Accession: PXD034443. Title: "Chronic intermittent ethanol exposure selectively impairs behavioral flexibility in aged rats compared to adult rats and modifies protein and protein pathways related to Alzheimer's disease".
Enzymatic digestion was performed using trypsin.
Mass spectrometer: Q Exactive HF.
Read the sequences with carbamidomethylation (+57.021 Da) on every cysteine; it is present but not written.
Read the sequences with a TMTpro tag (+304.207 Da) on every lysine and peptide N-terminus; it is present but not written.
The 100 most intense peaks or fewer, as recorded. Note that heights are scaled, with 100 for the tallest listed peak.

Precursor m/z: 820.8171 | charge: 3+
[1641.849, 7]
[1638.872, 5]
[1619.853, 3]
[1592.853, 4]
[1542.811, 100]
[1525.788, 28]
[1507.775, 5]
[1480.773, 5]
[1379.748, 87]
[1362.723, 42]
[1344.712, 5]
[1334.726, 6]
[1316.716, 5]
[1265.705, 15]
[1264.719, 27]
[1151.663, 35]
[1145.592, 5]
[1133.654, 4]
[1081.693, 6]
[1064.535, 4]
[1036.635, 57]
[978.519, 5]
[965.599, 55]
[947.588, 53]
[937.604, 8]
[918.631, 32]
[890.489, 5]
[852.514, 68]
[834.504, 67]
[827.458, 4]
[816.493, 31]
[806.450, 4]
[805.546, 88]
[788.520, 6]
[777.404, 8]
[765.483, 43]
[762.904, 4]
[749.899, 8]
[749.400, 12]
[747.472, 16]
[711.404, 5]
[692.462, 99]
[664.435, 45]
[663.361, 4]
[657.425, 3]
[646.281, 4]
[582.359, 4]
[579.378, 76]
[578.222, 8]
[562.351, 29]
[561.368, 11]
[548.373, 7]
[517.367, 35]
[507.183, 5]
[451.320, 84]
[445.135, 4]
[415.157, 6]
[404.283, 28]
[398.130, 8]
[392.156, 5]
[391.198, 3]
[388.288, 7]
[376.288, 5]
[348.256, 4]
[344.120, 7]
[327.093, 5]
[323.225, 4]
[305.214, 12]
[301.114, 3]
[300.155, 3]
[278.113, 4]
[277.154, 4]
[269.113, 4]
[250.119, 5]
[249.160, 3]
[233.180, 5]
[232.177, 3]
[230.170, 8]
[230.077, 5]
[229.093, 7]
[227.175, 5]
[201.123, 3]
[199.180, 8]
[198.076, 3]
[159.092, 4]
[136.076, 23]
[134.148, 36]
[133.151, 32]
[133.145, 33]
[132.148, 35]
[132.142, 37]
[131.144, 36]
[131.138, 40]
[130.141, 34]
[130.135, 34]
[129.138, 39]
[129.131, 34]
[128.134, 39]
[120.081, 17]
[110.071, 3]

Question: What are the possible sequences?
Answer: VLFTSLADNNYIILQK 99%

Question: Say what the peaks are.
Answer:
451.320: y_1
579.378: y_2
692.462: y_3
805.546: y_4
918.631: y_5
1081.693: y_6
404.283: b_1
517.367: b_2
664.435: b_3
765.483: b_4
852.514: b_5
965.599: b_6
1036.635: b_7
1151.663: b_8
1265.705: b_9
1379.748: b_10
1542.811: b_11
561.368: y_2-H2O
562.351: y_2-NH3
788.520: y_4-NH3
890.489: y_13-NH3^2
747.472: b_4-H2O
834.504: b_5-H2O
947.588: b_6-H2O
1133.654: b_8-H2O
1362.723: b_10-NH3
1525.788: b_11-NH3
1638.872: b_12-NH3
376.288: a_1
937.604: a_6
199.180: int(II-CO)
201.123: int(SL)
227.175: int(II)
229.093: int(NN)
230.077: int(DN)
249.160: int(YI-CO)
250.119: int(NY-CO)
277.154: int(YI)
278.113: int(NY)
300.155: int(LAD)
301.114: int(ADN)
344.120: int(DNN)
391.198: int(NYI)
392.156: int(NNY)
415.157: int(ADNN)
507.183: int(DNNY)
120.081: F immonium
136.076: Y immonium
305.214: intact tag
128.134: reporter ion
129.131: reporter ion
129.138: reporter ion
130.135: reporter ion
130.141: reporter ion
131.138: reporter ion
131.144: reporter ion
132.142: reporter ion
132.148: reporter ion
133.145: reporter ion
133.151: reporter ion
134.148: reporter ion

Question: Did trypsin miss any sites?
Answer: None were missed.

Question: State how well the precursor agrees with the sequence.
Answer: A theoretical m/z of 820.8168 puts the error at +0.4 ppm.

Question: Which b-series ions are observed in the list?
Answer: b1, b2, b3, b4, b5, b6, b7, b8, b9, b10 and b11.